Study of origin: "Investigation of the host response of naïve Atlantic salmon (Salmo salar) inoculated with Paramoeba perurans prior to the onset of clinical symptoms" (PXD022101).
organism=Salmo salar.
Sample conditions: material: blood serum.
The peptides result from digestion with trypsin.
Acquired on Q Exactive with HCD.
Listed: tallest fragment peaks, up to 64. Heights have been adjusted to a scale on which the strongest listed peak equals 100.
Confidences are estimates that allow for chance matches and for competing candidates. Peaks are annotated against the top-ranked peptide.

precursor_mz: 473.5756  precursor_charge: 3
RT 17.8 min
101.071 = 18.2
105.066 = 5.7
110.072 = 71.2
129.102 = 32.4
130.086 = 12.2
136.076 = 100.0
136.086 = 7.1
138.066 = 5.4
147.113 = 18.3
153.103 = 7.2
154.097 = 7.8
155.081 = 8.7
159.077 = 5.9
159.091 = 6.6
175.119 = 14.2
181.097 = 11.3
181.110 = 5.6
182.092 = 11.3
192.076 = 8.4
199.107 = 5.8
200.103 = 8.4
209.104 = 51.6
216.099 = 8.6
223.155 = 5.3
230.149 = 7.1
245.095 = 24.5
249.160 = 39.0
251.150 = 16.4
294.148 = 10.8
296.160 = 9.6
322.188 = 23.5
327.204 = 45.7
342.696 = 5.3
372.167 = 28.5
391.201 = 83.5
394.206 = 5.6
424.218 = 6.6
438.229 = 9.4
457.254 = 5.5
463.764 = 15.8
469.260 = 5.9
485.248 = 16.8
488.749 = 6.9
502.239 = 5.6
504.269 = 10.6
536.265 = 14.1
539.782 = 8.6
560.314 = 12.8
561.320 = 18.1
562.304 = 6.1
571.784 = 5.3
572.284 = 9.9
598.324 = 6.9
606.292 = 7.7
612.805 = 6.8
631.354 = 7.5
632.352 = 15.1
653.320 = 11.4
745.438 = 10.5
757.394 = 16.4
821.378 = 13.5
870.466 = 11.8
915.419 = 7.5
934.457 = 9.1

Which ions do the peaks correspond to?
147.113 is y_1; 294.148 is y_2; 391.201 is y_3; 606.292 is y_5; 821.378 is y_7; 934.457 is y_8; 536.265 is y_9++; 571.784 is y_10++; 653.320 is y_11++; 485.248 is b_4; 129.102 is y_1-H2O; 130.086 is y_1-NH3; 230.149 is y_2-CH4SO; 327.204 is y_3-CH4SO; 502.239 is y_4-NH3; 870.466 is y_8-CH4SO; 504.269 is y_9-CH4SO++; 539.782 is y_10-CH4SO++; 249.160 is a_2; 457.254 is a_4; 181.110 is internal-AH-CO; 209.104 is internal-AH; 216.099 is internal-SQ; 223.155 is internal-HL-CO; 245.095 is internal-PM(+15.99); 251.150 is internal-HL; 322.188 is internal-AHL; 372.167 is internal-YAH; 101.071 is Imm-Q; 110.072 is Imm-H; 136.076 is Imm-Y

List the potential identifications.
1. LYAHLSQSQPM(+15.99)K - high

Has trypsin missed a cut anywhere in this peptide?
No site was missed.